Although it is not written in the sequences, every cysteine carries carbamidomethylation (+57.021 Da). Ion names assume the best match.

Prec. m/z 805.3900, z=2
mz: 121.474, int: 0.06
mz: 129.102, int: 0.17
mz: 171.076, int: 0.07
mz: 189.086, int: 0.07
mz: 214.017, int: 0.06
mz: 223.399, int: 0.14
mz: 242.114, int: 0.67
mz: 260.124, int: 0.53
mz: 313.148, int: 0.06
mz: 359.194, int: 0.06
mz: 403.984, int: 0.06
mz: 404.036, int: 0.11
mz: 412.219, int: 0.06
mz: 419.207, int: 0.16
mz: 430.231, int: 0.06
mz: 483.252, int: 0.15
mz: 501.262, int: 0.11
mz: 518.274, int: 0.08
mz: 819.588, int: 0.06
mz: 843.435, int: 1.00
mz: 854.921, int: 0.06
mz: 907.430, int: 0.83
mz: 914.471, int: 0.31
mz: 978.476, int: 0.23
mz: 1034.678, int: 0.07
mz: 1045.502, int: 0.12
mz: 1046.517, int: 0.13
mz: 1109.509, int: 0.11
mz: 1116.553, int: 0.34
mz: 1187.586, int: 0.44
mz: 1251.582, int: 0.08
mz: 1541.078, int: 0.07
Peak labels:
419.21: y_3 +PM[Oxidation]R
518.27: y_4 +V
907.43: y_7 +PYE
978.48: y_8 +A
1109.51: y_9 +M
1251.58: y_11 +AA
189.09: b_2 +TS
260.12: b_3 +A
359.19: b_4 +V
430.23: b_5 +A
501.26: b_6 +A
843.44: y_7-CH4SO
914.47: y_8-CH4SO
1116.55: y_10-CH4SO
1187.59: y_11-CH4SO
171.08: b_2-H2O
242.11: b_3-H2O
412.22: b_5-H2O
483.25: b_6-H2O
Peptide call: TSAVAAMAPYEVPM[Oxidation]R
Confidence in the match: 99%
Elemental formula: C69H112N18O22S2
Mass error: +0.9 ppm
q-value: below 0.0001
Measured neutral mass: 1608.765 Da

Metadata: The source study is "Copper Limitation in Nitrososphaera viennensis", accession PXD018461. Sample species: Nitrososphaera viennensis EN76. The sample: strain: EN76; material: cells; treatment: copper limitation (TETA chelator); time: 13 days; extract: TRIzol protein extract. For digestion, trypsin was used. Spectra were acquired on Q Exactive Plus. Fragment peaks have been charge-reduced to 1+ wherever their charge could be determined.